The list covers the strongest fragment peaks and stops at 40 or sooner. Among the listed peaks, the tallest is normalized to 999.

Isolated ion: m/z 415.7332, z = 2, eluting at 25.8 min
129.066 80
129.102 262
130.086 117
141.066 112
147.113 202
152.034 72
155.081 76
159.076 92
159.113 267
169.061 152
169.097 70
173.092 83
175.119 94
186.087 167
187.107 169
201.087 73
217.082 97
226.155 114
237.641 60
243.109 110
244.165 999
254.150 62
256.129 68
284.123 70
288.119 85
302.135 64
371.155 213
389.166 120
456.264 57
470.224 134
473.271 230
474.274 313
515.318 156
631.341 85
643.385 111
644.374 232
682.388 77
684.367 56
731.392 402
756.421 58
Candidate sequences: {"VSEATVPK": 0.99}
Molecular formula: C36H63N9O13; Precursor mass error: -3.2 ppm; Bonds covered: 5 of 7; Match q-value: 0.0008; Neutral mass: 829.452 Da
Annotated peaks:
m/z 129.102: y1-H2O
m/z 130.086: y1-NH3
m/z 147.113: y1
m/z 155.081: int AT-H2O
m/z 159.113: a2
m/z 169.097: b2-H2O
m/z 173.092: int AT
m/z 187.107: b2
m/z 201.087: int EA
m/z 217.082: int SE
m/z 226.155: y2-H2O
m/z 244.165: y2
m/z 284.123: int EAT-H2O
m/z 288.119: int SEA
m/z 302.135: int EAT
m/z 389.166: int SEAT
m/z 470.224: b5-H2O
m/z 515.318: y5
m/z 731.392: y7

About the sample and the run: The sample is from Marchantia polymorpha. For digestion, trypsin was used. Setup: Orbitrap Exploris 480, HCD.